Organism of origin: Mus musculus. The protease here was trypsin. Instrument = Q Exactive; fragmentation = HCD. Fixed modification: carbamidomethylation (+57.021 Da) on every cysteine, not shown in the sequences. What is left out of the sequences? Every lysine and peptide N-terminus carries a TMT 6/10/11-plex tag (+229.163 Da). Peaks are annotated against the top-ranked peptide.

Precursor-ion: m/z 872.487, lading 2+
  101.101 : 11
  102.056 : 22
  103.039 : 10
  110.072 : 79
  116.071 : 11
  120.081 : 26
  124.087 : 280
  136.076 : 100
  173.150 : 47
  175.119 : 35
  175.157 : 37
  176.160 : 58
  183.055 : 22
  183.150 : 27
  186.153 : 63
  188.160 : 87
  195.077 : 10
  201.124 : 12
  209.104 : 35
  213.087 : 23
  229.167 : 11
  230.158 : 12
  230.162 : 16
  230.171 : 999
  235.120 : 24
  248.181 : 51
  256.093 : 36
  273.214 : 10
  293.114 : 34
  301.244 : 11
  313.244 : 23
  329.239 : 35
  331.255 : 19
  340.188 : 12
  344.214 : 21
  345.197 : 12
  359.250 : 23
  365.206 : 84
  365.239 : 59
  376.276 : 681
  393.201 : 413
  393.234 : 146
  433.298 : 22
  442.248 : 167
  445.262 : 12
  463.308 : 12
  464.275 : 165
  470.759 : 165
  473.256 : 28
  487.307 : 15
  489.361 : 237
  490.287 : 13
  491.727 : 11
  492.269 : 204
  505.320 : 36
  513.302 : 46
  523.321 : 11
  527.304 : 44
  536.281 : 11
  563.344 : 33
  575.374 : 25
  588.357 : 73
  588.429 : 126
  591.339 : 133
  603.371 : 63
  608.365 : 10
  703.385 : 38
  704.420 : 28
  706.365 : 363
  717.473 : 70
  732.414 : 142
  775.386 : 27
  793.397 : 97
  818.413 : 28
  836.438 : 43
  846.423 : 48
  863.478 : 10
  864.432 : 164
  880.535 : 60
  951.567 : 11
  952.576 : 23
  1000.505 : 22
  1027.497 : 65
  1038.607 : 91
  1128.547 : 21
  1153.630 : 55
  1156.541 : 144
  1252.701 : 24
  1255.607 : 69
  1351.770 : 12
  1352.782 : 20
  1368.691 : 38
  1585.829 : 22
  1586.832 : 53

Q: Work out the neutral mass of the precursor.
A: With 1.00728 as the proton mass, (m/z − 1.00728) × 2 = 1742.959 Da.

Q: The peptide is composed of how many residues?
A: 11 amino acid residues.

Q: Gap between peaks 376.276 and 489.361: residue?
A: Gap: 113.085 | Match: leucine or isoleucine (L/I) | Residue mass: 113.084

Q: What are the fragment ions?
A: y1 at 376.276, y2 at 489.361, y3 at 588.429, y4 at 717.473, y5 at 880.535, y6 at 951.567, y7 at 1038.607, y8 at 1153.630, y9 at 1252.701, y10 at 1351.770, b1 at 393.201, b2 at 492.269, b3 at 591.339, b4 at 706.365, b5 at 793.397, b6 at 864.432, b7 at 1027.497, b8 at 1156.541, b9 at 1255.607, b10 at 1368.691, y1-NH3 at 359.250, b5-H2O at 775.386, b6-H2O at 846.423, a1 at 365.206, a2 at 464.275, a3 at 563.344, a6 at 836.438, a8 at 1128.547, parent-H2O^2 at 863.478, int. YE at 293.114, immonium E at 102.056, immonium Y at 136.076, cleaved tag at 230.171, y10 isotope at 1352.782

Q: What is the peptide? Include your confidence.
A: M(+31.99)VVDSAYEVIK
Confidence: 0.90

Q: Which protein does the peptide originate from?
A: L-lactate dehydrogenase B chain (Ldhb, P16125), residues 234 to 244.

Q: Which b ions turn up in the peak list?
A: b1, b2, b3, b4, b5, b6, b7, b8, b9 and b10.

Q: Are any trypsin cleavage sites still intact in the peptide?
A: Zero.